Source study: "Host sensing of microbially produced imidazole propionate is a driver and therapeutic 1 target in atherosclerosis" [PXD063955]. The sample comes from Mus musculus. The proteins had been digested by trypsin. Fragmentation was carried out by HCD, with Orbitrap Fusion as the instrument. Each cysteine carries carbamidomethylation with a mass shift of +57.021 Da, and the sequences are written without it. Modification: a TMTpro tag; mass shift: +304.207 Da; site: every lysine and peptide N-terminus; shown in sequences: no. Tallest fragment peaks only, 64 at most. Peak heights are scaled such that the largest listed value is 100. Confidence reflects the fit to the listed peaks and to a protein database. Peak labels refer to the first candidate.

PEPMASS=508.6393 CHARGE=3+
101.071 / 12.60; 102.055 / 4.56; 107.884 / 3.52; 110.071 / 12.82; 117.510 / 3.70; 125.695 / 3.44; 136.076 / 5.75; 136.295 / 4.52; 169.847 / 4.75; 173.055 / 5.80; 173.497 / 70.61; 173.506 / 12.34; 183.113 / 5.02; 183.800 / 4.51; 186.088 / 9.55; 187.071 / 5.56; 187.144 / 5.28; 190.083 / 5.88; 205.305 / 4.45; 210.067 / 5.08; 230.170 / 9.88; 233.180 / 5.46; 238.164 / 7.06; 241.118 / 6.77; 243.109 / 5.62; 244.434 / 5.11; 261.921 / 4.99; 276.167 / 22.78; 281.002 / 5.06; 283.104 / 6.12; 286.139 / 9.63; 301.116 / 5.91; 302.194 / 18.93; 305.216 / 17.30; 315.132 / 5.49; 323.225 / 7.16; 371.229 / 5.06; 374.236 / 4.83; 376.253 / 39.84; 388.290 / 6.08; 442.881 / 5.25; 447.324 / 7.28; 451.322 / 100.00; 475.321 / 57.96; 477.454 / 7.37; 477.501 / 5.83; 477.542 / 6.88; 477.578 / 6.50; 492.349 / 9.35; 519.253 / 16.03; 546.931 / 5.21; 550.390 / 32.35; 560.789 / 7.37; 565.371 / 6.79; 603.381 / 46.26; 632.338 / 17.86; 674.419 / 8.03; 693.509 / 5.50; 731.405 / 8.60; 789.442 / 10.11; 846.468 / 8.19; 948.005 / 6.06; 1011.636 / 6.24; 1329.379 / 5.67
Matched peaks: imm Q at 101.071; int. DGQ at 301.116; cleaved tag at 305.216; int. QAD at 315.132; b(1) at 376.253; a(2) at 447.324; y(1) at 451.322; b(2) at 475.321; y(2) at 550.390; b(3) at 603.381; b(4) at 674.419; b(5) at 789.442; b(6) at 846.468
Proposed peptide: AVQADGQVK
Assignment confidence: 99%
Mods: only the fixed ones
Calculated mass: 1522.8964 Da
Precursor mass error: -0.2 ppm
Cleavages seen: 8 of 8
From protein: Programmed cell death 6-interacting protein (Pdcd6ip, Q9WU78)
Stretches of unproven order: none